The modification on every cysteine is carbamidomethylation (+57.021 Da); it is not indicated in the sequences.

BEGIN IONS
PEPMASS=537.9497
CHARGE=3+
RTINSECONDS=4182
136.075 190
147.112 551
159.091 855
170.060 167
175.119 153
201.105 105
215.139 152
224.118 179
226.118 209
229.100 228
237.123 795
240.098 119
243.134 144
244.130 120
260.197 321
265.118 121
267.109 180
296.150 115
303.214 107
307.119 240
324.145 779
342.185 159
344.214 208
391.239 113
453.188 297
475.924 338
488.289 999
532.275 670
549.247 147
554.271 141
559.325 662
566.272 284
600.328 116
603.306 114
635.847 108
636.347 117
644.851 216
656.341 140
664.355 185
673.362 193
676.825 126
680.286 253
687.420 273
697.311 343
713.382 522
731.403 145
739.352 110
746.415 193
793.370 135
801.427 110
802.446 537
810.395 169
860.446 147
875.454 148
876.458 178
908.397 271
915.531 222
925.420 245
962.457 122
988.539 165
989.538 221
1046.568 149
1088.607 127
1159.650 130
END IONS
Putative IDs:
#1 WAFTPLHEAAQKGR (probable)
Mods: none | Formula: C74H110N22O19 | Theoretical neutral mass: 1610.8318 Da | Precursor error: -2.8 ppm | Matched intensity: 27% | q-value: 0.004 | Neutral mass: 1610.827 Da | Order not fixed by the main ion series: A2-A9, Q11-G13
Assigned peaks: 159.091 -> imm W, 175.119 -> y1, 475.924 -> y13³⁺, 488.289 -> y4, 532.275 -> prec-NH3³⁺, 559.325 -> y5, 713.382 -> y13²⁺, 1088.607 -> y10-H2O

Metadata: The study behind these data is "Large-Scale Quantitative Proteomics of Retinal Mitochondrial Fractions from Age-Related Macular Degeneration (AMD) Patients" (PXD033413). In terms of species, the sample is from Homo sapiens. Sample details: material: retinal pigment epithelium, organelle-enriched fraction; clinical group: no AMD (Minnesota Grading System stage 1). The protein sample was treated with trypsin for digestion. The experiment used Orbitrap Fusion Lumos as its mass spectrometer.